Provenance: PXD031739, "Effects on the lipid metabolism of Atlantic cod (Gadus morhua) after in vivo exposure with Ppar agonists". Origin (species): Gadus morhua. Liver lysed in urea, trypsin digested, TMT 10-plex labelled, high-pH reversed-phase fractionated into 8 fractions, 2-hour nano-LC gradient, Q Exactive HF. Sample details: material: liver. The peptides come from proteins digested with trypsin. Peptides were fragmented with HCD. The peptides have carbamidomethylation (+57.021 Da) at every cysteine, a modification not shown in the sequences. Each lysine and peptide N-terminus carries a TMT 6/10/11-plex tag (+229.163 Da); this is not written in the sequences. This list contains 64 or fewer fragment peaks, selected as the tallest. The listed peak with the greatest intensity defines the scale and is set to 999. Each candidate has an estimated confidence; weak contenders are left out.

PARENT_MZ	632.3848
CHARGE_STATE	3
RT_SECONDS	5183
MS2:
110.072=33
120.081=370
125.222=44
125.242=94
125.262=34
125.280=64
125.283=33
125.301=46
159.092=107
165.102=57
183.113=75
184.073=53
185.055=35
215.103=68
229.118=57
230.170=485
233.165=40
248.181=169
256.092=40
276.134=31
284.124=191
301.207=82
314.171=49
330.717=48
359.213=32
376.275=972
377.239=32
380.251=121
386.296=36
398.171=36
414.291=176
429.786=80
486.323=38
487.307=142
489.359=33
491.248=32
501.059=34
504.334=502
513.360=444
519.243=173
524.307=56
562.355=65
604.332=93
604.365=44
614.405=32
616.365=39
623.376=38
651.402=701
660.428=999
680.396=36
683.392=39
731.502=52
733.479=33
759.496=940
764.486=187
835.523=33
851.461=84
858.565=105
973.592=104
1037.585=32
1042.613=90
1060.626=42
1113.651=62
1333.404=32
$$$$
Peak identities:
376.275 → y1 +K
504.334 → y2 +Q
651.402 → y3 +F
764.486 → y4 +I
835.523 → y5 +A
1037.585 → y7 +DS
301.207 → b1 +A
414.291 → b2 +I
513.360 → b3 +V
660.428 → b4 +F
759.496 → b5 +V
858.565 → b6 +V
973.592 → b7 +D
1060.626 → b8 +S
486.323 → y2-H2O
487.307 → y2-NH3
1042.613 → b8-H2O
1113.651 → b9-H2O
386.296 → a2
731.502 → a5
215.103 → int VD
276.134 → int FQ
314.171 → int VVD
120.081 → Imm-F
230.170 → tag ion
Top hit: AIVFVVDSAIFQK - 99%
Modified residues: only the fixed ones
Formula: C85[13C]8H149N17[15N]2O22
Precursor mass error: -0.4 ppm
Matched intensity: 74%
Cleavages seen: 12 of 12
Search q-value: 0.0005
Source protein: Signal recognition particle receptor subunit beta (srprb, A0A8C4YWG8)
Species: Gadus morhua
Observed mass: 1894.133 Da
Stretches of unproven order: none